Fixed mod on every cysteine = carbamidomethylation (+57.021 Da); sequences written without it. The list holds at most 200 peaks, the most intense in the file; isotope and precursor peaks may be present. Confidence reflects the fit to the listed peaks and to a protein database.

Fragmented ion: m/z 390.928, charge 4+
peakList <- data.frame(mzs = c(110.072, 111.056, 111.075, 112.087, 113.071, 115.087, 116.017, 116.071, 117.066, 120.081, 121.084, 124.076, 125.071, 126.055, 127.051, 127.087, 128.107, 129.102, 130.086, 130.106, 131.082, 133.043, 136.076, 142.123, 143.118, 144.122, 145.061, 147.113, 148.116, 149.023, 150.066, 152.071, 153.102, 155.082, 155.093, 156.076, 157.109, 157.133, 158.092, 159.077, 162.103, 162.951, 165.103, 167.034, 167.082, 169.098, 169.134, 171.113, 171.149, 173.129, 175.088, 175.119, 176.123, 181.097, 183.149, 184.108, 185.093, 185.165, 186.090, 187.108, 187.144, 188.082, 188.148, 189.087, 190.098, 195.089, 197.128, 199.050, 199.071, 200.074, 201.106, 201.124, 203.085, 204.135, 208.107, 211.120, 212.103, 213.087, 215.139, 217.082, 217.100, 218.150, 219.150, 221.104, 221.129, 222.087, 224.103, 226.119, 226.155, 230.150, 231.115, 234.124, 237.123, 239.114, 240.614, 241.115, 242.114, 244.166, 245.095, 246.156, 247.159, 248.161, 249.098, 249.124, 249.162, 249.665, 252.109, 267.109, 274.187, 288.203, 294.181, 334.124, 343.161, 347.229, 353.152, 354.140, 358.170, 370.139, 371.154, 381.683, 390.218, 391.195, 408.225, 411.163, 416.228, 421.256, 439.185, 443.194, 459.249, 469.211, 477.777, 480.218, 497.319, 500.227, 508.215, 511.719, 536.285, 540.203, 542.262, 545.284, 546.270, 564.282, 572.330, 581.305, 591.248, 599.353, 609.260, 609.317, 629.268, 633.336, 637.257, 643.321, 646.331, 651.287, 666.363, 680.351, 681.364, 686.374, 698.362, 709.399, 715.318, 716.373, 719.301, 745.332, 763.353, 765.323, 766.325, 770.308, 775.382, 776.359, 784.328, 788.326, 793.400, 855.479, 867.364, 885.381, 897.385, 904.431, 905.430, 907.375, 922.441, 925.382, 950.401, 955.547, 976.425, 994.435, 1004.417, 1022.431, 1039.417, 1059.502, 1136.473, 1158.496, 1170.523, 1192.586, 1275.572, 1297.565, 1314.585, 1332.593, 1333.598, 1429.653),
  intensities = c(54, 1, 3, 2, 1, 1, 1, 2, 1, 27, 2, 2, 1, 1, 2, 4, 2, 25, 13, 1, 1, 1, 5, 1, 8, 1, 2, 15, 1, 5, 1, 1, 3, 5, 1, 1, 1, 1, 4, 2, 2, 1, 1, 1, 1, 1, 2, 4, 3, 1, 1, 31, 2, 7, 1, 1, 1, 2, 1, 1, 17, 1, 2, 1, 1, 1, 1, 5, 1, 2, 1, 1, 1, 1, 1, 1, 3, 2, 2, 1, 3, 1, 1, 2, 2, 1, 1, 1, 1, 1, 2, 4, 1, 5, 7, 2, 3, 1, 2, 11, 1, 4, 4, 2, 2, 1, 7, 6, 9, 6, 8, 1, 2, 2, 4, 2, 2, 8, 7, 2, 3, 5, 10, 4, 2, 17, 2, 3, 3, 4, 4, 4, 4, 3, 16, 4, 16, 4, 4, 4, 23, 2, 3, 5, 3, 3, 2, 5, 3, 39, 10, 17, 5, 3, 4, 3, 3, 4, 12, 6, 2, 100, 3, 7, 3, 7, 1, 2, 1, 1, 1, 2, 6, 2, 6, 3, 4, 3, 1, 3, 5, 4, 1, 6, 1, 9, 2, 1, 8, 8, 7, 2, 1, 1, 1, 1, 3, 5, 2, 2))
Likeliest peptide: MPGSEHEFTHNFK
Estimated confidence: 99%
Not ruled out: none in contention
Mods: none
Formula: C69H97N19O21S
Intensity explained: 27%
Backbone bonds with an ion: 11 of 12
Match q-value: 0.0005
Neutral mass: 1559.683 Da
Order not fixed by the main ion series: S4-E5
Fragment assignments: 147.11 is y1 +K; 294.18 is y2 +F; 408.23 is y3 +N; 545.28 is y4 +H; 646.33 is y5 +T; 793.40 is y6 +F; 922.44 is y7 +E; 1059.50 is y8 +H; 1275.57 is y10 +SE; 1332.59 is y11 +G; 1429.65 is y12 +P; 358.17 is y12^4; 129.10 is y1-18; 130.09 is y1-17; 775.38 is y6-18; 904.43 is y7-18; 1170.52 is y9-18; 1314.59 is y11-18; 201.11 is a2; 224.10 is int. PGS-18; 242.11 is int. PGS; 354.14 is int. SEH; 371.15 is int. PGSE; 411.16 is int. GSEH; 500.23 is int. FTHN; 508.22 is int. PGSEH; 637.26 is int. PGSEHE; 110.07 is imm(H); 120.08 is imm(F); 111.08 is imm(H) iso1; 121.08 is imm(F) iso1; 130.11 is y1-18 iso1; 148.12 is y1 iso1; 905.43 is y7-18 iso1; 1333.60 is y11 iso1

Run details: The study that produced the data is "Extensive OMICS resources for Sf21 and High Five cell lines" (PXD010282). The study covers Spodoptera frugiperda and Trichoplusia ni. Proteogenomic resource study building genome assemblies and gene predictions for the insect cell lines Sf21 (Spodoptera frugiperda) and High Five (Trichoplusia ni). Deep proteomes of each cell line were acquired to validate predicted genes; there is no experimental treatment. Sample conditions: strain: Sf21; material: cells; extract: tryptic peptides, high pH reversed-phase prefractionated; method: MaxQuant Andromeda peak list, HCD FTMS. enzyme=trypsin. Where isotope peaks gave a fragment's charge, it was converted to its singly charged m/z.